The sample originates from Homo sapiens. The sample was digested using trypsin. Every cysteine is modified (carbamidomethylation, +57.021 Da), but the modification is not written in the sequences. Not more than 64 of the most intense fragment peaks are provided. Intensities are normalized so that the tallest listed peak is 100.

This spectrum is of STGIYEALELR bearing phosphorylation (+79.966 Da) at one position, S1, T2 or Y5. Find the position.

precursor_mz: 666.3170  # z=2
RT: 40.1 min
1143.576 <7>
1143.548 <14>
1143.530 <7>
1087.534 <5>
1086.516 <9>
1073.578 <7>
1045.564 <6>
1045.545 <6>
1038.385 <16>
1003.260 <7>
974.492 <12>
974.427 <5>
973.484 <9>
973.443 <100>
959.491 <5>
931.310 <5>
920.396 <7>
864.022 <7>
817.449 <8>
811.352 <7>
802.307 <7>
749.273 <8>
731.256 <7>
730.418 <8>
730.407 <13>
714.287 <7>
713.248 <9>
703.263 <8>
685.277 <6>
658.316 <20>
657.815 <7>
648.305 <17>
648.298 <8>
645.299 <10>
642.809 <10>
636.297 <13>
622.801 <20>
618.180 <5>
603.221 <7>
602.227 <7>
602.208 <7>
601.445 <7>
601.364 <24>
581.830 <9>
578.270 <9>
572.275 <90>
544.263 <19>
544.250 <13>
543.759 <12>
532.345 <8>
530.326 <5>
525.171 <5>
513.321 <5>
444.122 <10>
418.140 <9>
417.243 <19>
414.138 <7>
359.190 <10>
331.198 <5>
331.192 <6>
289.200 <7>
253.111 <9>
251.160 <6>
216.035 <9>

Take y9(2+) at 572.275, y7 at 973.443 and y9 at 1143.548: this evidence fits Y5 and not T2. For y9(2+) at 572.275, y10(2+) at 622.801 and y7 at 973.443, Y5 gives a match and placement on S1 gives none. The peptide is STGIY[Phospho]EALELR; the site is Y5.

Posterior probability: 99%
Interpreted peaks: 331.198 a4, 359.190 b4, 414.138 internal GIY[Phospho], 417.243 y3, 530.326 y4, 543.759 y8(2+), 572.275 y9(2+), 601.364 y5, 602.227 b5, 622.801 y10(2+), 657.815 p-17(2+), 703.263 a6, 713.248 b6-18, 730.407 y6, 731.256 b6, 802.307 b7, 973.443 y7, 1086.516 y8, 1143.548 y9